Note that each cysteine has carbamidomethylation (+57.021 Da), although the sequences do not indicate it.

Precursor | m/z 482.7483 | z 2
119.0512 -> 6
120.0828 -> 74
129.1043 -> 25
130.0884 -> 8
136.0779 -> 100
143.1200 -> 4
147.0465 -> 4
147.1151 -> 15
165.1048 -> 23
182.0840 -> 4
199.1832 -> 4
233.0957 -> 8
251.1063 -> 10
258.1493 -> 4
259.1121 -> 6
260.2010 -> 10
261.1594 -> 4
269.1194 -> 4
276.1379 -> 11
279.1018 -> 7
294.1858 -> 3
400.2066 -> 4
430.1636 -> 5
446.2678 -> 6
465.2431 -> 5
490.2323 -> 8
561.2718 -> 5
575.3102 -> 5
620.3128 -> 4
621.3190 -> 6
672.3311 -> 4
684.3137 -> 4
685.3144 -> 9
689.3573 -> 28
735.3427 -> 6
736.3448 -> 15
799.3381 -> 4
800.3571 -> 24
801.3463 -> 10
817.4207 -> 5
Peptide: FQNEGELK, 0.99
Mods: none | Chemical formula: C42H65N11O15 | Calculated mass: 963.4662 Da | Precursor error: +16.5 ppm | Matched intensity: 44% | Source protein: Gluconeogenesis factor (mgfK, A0A291KGG2) | Species: Brochothrix thermosphacta | Neutral mass: 963.482 Da
Peak assignments: 120.0828 imm(F), 129.1043 y1-H2O, 130.0884 y1-NH3, 147.1151 y1, 259.1121 b2-NH3, 260.2010 y2, 276.1379 b2, 400.2066 y7-H2O++, 430.1636 int NEGE, 446.2678 y4, 575.3102 y5, 672.3311 y6-NH3, 689.3573 y6, 801.3463 b7-NH3, 817.4207 y7

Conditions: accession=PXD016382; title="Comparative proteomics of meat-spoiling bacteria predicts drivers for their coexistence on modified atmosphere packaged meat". The sample: material: bacterial cells; medium: meat simulation medium; time: exponential growth phase. The protease used was trypsin. MS2 spectra: HCD, acquired on Q Exactive HF-X.